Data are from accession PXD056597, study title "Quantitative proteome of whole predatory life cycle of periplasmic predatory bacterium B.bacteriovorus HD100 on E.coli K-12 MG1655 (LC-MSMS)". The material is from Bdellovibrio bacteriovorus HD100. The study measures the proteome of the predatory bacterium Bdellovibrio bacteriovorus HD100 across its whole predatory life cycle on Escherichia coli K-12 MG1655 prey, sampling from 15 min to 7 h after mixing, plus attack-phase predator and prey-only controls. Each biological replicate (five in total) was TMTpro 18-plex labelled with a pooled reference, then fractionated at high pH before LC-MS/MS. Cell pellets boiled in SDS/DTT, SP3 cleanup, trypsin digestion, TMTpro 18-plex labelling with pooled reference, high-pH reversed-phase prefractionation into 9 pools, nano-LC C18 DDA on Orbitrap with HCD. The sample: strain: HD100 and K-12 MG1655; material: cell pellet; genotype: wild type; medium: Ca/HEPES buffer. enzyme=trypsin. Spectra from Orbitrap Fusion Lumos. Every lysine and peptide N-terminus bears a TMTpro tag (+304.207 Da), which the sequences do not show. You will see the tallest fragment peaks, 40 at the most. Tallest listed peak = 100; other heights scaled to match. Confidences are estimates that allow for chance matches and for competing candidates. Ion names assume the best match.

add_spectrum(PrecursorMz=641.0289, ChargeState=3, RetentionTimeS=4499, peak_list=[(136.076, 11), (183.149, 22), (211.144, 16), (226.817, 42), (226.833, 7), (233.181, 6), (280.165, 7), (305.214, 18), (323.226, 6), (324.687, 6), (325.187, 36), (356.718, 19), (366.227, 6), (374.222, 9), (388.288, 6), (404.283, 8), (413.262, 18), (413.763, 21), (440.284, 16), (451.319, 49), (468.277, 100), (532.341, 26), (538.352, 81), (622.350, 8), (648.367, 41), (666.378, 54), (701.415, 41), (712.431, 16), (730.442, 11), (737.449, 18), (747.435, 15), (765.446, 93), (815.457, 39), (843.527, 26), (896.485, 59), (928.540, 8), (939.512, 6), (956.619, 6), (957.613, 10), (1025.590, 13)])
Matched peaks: 451.319 [y1], 538.352 [y2], 701.415 [y3], 815.457 [y4], 928.540 [y5], 1025.590 [y6], 468.277 [b1], 666.378 [b3], 765.446 [b4], 896.485 [b5], 648.367 [b3-18], 747.435 [b4-18], 440.284 [a1], 737.449 [a4], 183.149 [internal-PL-28], 211.144 [internal-PL], 325.187 [internal-PLN], 136.076 [Imm-Y], 305.214 [tag ion]
Possible identities: {"YPTVMPLNYSK": "confident"}
Theoretical neutral mass: 1920.0676 Da
Intensity explained: 73%
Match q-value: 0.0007
Source protein: SH3b domain-containing protein (Bd0886, Q6MPG8)
Position in protein: 395-405
Residues the ladder does not order: P2-T3